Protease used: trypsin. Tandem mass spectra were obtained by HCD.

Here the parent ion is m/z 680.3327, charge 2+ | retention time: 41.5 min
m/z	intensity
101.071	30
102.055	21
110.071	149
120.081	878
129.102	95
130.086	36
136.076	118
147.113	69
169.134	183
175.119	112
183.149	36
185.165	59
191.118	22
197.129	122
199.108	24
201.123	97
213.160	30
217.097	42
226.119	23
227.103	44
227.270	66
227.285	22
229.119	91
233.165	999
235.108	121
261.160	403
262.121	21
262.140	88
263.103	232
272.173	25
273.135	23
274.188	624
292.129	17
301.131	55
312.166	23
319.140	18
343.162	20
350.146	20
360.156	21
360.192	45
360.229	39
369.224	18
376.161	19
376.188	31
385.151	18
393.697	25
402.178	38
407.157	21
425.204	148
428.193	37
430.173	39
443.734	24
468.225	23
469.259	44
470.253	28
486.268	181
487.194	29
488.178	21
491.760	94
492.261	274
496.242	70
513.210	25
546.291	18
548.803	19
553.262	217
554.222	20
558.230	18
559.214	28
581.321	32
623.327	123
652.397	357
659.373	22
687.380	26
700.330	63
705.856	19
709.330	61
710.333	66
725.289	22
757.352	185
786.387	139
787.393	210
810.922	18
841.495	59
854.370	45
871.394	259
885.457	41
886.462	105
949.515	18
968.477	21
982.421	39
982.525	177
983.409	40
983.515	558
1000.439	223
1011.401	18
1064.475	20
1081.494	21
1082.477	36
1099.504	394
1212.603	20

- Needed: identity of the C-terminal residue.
  K, lysine.

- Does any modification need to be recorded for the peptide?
  None.

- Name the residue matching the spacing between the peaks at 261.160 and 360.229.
  Between the peaks lies a gap of 99.069, matching valine (V), for which the residue mass is 99.068.

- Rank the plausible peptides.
  FIVENGFGAYDK - near certain

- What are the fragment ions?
  147.11 -> y1 +K; 262.14 -> y2 +D; 425.20 -> y3 +Y; 496.24 -> y4 +A; 553.26 -> y5 +G; 700.33 -> y6 +F; 757.35 -> y7 +G; 871.39 -> y8 +N; 1000.44 -> y9 +E; 1099.50 -> y10 +V; 261.16 -> b2 +FI; 360.23 -> b3 +V; 129.10 -> y1-H2O; 130.09 -> y1-NH3; 854.37 -> y8-NH3; 982.42 -> y9-H2O; 983.41 -> y9-NH3; 1082.48 -> y10-NH3; 1081.49 -> b10-NH3; 233.17 -> a2; 185.17 -> internal IV-CO; 201.12 -> internal VE-CO; 213.16 -> internal IV; 229.12 -> internal VE; 235.11 -> internal AY; 262.12 -> internal GFG; 292.13 -> internal GAY; 319.14 -> internal NGF; 343.16 -> internal VEN; 376.16 -> internal NGFG; 407.16 -> internal GAYD; 102.06 -> E immonium; 120.08 -> F immonium; 136.08 -> Y immonium

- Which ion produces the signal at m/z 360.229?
  The signal at m/z 360.229 corresponds to b3, namely the first 3 residues (FIV), charge 1+.

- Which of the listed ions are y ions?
  y1, y2, y3, y4, y5, y6, y7, y8, y9 and y10.